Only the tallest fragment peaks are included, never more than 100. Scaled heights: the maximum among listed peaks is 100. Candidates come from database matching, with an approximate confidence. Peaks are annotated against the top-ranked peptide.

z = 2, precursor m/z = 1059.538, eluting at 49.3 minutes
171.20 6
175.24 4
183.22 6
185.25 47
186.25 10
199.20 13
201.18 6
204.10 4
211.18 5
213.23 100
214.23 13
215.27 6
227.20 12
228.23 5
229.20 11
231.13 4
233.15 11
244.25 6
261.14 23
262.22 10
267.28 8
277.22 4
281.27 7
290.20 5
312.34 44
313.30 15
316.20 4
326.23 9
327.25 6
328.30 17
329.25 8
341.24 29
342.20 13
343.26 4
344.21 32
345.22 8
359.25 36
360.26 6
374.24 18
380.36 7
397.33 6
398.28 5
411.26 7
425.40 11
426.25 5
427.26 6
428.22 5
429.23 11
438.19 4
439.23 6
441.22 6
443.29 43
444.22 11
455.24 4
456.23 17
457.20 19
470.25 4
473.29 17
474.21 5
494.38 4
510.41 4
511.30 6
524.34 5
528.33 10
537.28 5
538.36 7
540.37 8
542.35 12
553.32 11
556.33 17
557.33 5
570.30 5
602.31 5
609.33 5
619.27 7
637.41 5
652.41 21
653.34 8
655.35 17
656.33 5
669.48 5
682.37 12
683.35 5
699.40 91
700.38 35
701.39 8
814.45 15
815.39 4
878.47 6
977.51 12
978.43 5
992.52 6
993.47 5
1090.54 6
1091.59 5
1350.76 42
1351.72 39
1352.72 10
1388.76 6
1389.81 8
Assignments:
mz,ion
262.22,y2 +DK
359.25,y3 +P
473.29,y4 +N
602.31,y5 +E
699.40,y6 +P
814.45,y7 +D
977.51,y8 +Y
1090.54,y9 +I
1350.76,y11 +PY
213.23,b2 +IV
312.34,b3 +V
425.40,b4 +L
540.37,b5 +D
655.35,b6 +D
244.25,y2-18
341.24,y3-18
455.24,y4-18
456.23,y4-17
682.37,y6-17
637.41,b6-18
185.25,a2
397.33,a4
360.26,y3 isotope
474.21,y4 isotope
656.33,b6 isotope
683.35,y6-17 isotope
700.38,y6 isotope
815.39,y7 isotope
978.43,y8 isotope
1351.72,y11 isotope
Suggested sequence: IVVLDDIPYIYDPENPDK [99%]
Elemental formula: C98H148N20O32 | Cleavages seen: 14 of 17 | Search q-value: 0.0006 | Source protein: carnitine O-palmitoyltransferase (LOC550695, A0A7M7KYL4) | Location: 416-433 | Neutral mass: 2117.061 Da | Termini: one end was not made by the enzyme | Order taken from the database: I1-V2, P8-Y9, D17-K18

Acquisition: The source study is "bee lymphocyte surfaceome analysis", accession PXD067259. organism=Apis mellifera. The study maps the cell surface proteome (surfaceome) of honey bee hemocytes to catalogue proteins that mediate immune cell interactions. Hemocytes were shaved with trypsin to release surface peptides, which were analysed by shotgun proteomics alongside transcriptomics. Conditions of this sample: material: hemocytes; extract: cell-surface tryptic shaving peptides. The peptides result from digestion with trypsin. Fragmentation was carried out by HCD, with Orbitrap Exploris 240 as the instrument. Expect fragment mass errors of up to 0.5 m/z.